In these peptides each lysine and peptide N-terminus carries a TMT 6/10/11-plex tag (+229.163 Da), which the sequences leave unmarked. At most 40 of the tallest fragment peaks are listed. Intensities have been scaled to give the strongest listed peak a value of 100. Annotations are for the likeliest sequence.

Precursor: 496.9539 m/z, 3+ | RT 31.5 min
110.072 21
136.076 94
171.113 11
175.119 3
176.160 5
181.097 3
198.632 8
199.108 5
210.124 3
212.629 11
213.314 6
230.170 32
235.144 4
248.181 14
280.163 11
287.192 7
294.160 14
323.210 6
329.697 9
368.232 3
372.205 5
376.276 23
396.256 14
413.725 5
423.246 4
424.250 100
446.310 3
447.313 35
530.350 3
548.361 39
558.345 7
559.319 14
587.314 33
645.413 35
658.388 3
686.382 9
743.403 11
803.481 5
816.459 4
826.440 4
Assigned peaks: y1 = 376.276; y2 = 447.313; y3 = 548.361; y4 = 645.413; y4++ = 323.210; y6 = 803.481; b1 = 287.192; b2 = 424.250; b2++ = 212.629; b3 = 587.314; b3++ = 294.160; b4 = 686.382; b5 = 743.403; b5++ = 372.205; y3-H2O = 530.350; b6-H2O = 826.440; b6-H2O++ = 413.725; a2 = 396.256; a3 = 559.319; a4 = 658.388; internal TP-CO = 171.113; internal TP-H2O = 181.097; internal TP = 199.108; immonium H = 110.072; immonium Y = 136.076; tag ion = 230.170
Interpretation: GHYVGTPTAK (confidence 99%)
Mods: only the fixed ones
Elemental formula: C62[13C]8H111N15[15N]2O18
Theoretical neutral mass: 1487.8502 Da
Intensity explained: 87%
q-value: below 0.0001
From protein: Nebulin (NEB, F6U1P4)
Location: 4742-4751
Neutral mass: 1487.840 Da
Order not fixed by the main ion series: none

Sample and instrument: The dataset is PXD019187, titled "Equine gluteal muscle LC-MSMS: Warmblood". In terms of species, the sample is from Equus caballus. Sample details: strain: Warmblood; material: gluteus medius muscle; mixed groups: myofibrillar myopathy and control horses in one TMT10 set; extract: RIPA buffer protein extract, tryptic peptides. Digestion of the proteins employed trypsin. Which instrument? Q Exactive HF.